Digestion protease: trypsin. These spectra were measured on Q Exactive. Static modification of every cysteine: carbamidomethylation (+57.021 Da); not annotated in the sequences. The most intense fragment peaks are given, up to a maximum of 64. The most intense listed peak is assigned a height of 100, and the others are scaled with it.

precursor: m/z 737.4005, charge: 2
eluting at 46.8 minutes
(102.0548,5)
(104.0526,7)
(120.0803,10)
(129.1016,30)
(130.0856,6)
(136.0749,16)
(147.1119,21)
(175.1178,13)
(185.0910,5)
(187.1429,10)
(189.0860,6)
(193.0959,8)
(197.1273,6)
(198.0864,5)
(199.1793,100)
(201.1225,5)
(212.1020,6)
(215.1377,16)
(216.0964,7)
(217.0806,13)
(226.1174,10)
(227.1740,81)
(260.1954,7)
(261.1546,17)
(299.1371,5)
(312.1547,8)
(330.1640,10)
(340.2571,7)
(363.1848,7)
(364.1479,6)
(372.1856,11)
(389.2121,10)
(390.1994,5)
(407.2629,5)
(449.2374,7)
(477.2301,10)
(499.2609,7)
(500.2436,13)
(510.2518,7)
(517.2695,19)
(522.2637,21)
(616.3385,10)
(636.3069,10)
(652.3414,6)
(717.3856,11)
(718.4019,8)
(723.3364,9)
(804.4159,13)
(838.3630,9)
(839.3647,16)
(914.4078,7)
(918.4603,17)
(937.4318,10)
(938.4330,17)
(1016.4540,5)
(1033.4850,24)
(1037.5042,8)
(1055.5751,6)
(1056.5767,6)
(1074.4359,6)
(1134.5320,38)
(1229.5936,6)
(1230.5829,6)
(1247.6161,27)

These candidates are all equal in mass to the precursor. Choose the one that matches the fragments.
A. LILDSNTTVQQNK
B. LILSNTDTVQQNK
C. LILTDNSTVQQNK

C fits best.

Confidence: 99%
Fragment assignments:
199.1793,a2
227.1740,b2
1134.5320,y10
129.1016,y1-H2O
1247.6161,y11
1033.4850,y9
147.1119,y1
517.2695,y4
918.4603,y8
261.1546,y2
215.1377,int LT
500.2436,y4-NH3
804.4159,y7
217.0806,int TD
372.1856,y3-NH3
717.3856,y6
330.1640,int LTD
389.2121,y3
616.3385,y5
187.1429,int LT-CO
312.1547,int LTD-H2O
499.2609,y4-H2O
340.2571,b3
1230.5829,y11-NH3
130.0856,y1-NH3
197.1273,int LT-H2O
189.0860,int ST
1016.4540,y9-NH3
201.1225,int TV
Probably co-isolated: MSSEVVDSNPYSR, charge 2, m/z 735.83; its peaks: y1 175.1178, y4 522.2637, y5 636.3069, y6 723.3364, y7 838.3630, y8 937.4318